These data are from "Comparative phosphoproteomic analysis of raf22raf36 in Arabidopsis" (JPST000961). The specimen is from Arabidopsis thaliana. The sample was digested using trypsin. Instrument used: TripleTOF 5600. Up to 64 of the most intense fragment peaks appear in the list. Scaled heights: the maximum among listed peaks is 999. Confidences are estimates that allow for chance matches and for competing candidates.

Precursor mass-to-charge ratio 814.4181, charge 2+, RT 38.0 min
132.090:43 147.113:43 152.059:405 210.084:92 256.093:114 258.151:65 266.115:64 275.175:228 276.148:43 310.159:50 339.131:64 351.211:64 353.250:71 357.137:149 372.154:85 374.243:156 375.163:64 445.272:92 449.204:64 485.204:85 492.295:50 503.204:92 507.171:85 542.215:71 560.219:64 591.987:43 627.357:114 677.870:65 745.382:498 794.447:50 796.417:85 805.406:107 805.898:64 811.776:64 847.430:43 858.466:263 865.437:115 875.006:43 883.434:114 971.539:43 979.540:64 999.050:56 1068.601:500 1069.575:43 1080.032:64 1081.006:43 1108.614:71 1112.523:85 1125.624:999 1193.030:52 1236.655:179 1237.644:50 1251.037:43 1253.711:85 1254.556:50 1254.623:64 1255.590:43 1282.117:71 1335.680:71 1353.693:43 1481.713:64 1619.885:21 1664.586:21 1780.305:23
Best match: DGTTQGPLINDAAVQK [0.99]
Modified residues: none
Theoretical neutral mass: 1626.8213 Da
Precursor error: +0.2 ppm
Backbone bonds with an ion: 12 of 15
Residues the ladder does not order: D1-T3, N10-D11
Identified fragments: 147.113: y1, 275.175: y2, 374.243: y3, 445.272: y4, 745.382: y7, 858.466: y8, 971.539: y9, 1068.601: y10, 1125.624: y11, 627.357: y12(2+), 677.870: y13(2+), 503.204: b5, 1112.523: b11, 1481.713: b15, 1108.614: y11-17, 1236.655: y12-17, 256.093: b3-18, 357.137: b4-18, 485.204: b5-18, 542.215: b6-18, 865.437: b9-18, 1335.680: b14-18, 805.406: precursor-18(2+), 805.898: precursor-17(2+)